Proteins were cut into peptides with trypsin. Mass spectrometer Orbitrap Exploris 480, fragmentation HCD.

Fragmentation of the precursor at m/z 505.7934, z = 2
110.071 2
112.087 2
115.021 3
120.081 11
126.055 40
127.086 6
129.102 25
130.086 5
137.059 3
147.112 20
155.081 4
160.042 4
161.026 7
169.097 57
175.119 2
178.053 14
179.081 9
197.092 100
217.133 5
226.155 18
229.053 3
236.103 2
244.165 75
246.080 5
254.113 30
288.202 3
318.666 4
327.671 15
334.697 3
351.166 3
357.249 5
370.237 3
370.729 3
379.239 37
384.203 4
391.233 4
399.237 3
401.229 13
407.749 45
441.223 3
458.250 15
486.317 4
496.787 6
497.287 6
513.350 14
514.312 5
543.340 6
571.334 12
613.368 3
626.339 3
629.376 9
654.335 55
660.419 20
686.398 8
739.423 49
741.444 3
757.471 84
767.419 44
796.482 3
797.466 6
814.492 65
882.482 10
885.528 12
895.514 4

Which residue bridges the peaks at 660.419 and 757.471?
Measured gap 97.052 versus residue mass 97.053: a match to proline (P).

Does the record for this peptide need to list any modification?
Yes; formylation on the N-terminus.

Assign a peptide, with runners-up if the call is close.
[+27.9949]-PAGPFRIPK
Confidence: highly likely, 85%

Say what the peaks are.
197.09 = b2; 757.47 = y6; 244.17 = y2; 814.49 = y7; 169.10 = a2; 654.34 = b6; 739.42 = a7; 407.75 = y7++; 767.42 = b7; 126.06 = b1; 379.24 = y6++; 254.11 = b3; 129.10 = y1-H2O; 660.42 = y5; 147.11 = y1; 226.16 = y2-H2O; 458.25 = internal-GPFR; 327.67 = b6++; 513.35 = y4; 401.23 = internal-PFR; 885.53 = y8; 120.08 = immonium F; 179.08 = b2-H2O; 497.29 = precursor-H2O++ iso1; 127.09 = internal-GP-CO; 496.79 = precursor-H2O++; 797.47 = y7-NH3; 130.09 = y1-NH3; 514.31 = internal-PFRI; 357.25 = y3; 155.08 = internal-GP; 318.67 = b6-H2O++; 626.34 = a6; 399.24 = y7-NH3++; 351.17 = b4; 370.73 = y6-NH3++; 236.10 = b3-H2O; 112.09 = immonium R-NH3

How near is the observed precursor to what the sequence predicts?
Taking 505.7927 as the calculated m/z, the error equals +1.3 ppm.

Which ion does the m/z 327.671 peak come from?
You are looking at b6++ at m/z 327.671, which corresponds to the first 6 residues (PAGPFR), charge 2+.

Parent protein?
Napin (NAP1, P17333, Brassica napus), residues 38 to 46 (other genes whose proteins hold it: 18).

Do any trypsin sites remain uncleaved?
Missed after R6; count 1.